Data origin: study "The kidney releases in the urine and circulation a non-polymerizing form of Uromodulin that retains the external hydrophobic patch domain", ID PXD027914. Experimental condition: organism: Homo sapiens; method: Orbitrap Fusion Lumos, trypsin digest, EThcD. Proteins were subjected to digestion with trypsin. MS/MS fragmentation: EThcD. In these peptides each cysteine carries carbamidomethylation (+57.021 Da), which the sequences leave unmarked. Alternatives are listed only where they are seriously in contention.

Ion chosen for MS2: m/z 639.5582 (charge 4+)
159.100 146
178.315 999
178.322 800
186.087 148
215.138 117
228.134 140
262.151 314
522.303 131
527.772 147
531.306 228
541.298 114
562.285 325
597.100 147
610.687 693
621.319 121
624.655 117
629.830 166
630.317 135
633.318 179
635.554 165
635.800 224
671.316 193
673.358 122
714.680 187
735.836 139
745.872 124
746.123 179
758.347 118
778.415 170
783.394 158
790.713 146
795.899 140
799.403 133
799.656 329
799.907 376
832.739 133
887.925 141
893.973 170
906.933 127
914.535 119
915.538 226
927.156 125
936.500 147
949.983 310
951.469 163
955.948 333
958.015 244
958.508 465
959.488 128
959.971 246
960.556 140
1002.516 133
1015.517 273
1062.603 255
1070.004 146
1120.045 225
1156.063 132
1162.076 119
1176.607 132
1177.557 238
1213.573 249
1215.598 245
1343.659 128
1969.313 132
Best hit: NADLWQLLDEQCNRHDITWK
Match probability: 99%
Calculated mass: 2554.2023 Da; Bonds covered: 10 of 19; Neutral mass: 2554.204 Da
Peak identities: y6 799.40, y16+++ 714.68, y18+++ 790.71, z4 531.31, z6 783.39, z9 1213.57, z10++ 671.32, z11++ 735.84, z17++ 1120.05, z18++ 1177.56, b2 186.09, c10 1215.60, c11 1343.66, c15++ 955.95, c17++ 1070.00, b8-H2O 936.50